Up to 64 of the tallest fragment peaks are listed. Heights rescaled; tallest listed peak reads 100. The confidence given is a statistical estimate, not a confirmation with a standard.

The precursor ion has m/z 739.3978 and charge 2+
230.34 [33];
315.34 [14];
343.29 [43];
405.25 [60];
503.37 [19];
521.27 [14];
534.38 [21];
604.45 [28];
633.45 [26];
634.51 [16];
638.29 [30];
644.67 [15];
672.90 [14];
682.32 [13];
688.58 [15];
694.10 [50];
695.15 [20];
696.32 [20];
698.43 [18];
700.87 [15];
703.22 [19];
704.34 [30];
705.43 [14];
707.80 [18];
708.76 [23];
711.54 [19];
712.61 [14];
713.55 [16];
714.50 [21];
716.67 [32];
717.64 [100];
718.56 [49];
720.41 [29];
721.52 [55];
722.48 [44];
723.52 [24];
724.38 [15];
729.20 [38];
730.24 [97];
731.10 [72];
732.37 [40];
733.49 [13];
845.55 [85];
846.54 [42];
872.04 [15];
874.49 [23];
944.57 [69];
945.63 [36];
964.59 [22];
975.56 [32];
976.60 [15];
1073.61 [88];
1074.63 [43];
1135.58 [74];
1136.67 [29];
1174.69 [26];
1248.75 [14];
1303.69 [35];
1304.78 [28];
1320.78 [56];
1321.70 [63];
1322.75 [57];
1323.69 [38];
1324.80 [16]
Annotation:
precursor-H2O++ 730.24
b7 1073.61
b5 845.55
y9 1135.58
b6 944.57
y3 405.25
b1 343.29
b7 iso1 1074.63
b5 iso1 846.54
b4 732.37
b6 iso1 945.63
b9 1303.69
y8 975.56
a4 704.34
y9 iso1 1136.67
b9 iso1 1304.78
b3 604.45
y5 633.45
b8 1174.69
y7 874.49
b4-H2O 714.50
y4 534.38
b2 503.37
y8 iso1 976.60
a1 315.34
b4 iso1 733.49
Match: [+229.1629]-LC[+57.0215]TQIVETER
Reliability: very strong, 99%
Not ruled out: none
PTMs: a TMT 6/10/11-plex tag on the N-terminus and carbamidomethylation on C2
Calculated mass: 1476.7809 Da
Precursor error: +0.1 ppm
Explained intensity: 48%
Cleavages seen: 9 of 9
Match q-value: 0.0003
Organism: Synechococcus elongatus
Observed mass: 1476.781 Da
Order not shown by the fragments: none

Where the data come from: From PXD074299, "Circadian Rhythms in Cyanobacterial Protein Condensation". In terms of species, the sample is from Synechococcus elongatus PCC 7942 = FACHB-805. Digestion protease: trypsin. Recorded with CID fragmentation (instrument: Orbitrap Fusion Lumos). Expect fragment mass errors of up to 0.5 m/z.